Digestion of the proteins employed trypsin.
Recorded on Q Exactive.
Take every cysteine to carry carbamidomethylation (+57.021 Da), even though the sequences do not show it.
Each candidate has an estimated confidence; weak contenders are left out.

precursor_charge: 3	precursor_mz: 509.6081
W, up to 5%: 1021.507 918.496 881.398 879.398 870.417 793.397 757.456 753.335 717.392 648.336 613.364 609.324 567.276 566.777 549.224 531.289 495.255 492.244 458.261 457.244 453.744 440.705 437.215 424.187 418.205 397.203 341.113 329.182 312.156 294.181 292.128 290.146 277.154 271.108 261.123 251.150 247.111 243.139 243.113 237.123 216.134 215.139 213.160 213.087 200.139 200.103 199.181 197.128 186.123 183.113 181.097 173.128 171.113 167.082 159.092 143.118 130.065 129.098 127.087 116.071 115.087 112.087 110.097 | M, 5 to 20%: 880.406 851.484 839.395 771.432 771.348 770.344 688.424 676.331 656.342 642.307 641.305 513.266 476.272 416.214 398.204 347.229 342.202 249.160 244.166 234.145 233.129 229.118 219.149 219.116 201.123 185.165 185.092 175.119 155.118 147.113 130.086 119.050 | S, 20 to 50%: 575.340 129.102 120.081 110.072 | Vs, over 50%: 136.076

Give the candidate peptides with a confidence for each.
KAESPYYIVELSK - high

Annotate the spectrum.
* 136.076 = Y immonium
* 129.102 = y(1)-H2O+
* 575.340 = y(5)+
* 676.331 = b(6)+
* 147.113 = y(1)+
* 688.424 = y(6)+
* 234.145 = y(2)+
* 476.272 = y(4)+
* 347.229 = y(3)+
* 839.395 = b(7)+
* 130.086 = y(1)-NH3+
* 513.266 = b(5)+
* 416.214 = b(4)+
* 185.092 = int SP
* 185.165 = int IV-CO
* 398.204 = b(4)-H2O+
* 249.160 = int YI-CO
* 229.118 = int VE
* 201.123 = int LS
* 233.129 = int PY-CO
* 342.202 = int IVE
* 851.484 = y(7)+
* 458.261 = y(4)-H2O+
* 261.123 = int PY
* 213.160 = int IV
* 183.113 = b(2)-NH3+
* 216.134 = y(2)-H2O+
* 495.255 = b(5)-H2O+
* 277.154 = int YI
* 173.128 = int LS-CO
* 424.187 = int PYY
* 329.182 = b(3)+
* 312.156 = b(3)-NH3+
* 648.336 = a(6)+
* 200.139 = b(2)+
* 167.082 = int SP-H2O

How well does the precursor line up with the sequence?
Taking 509.6082 as the calculated m/z, the error equals -0.2 ppm.

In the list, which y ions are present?
y1, y2, y3, y4, y5, y6 and y7.

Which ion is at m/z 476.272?
Identity of m/z 476.272: y(4)+ - the last 4 residues (ELSK), charge 1+.

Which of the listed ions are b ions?
b2, b3, b4, b5, b6 and b7.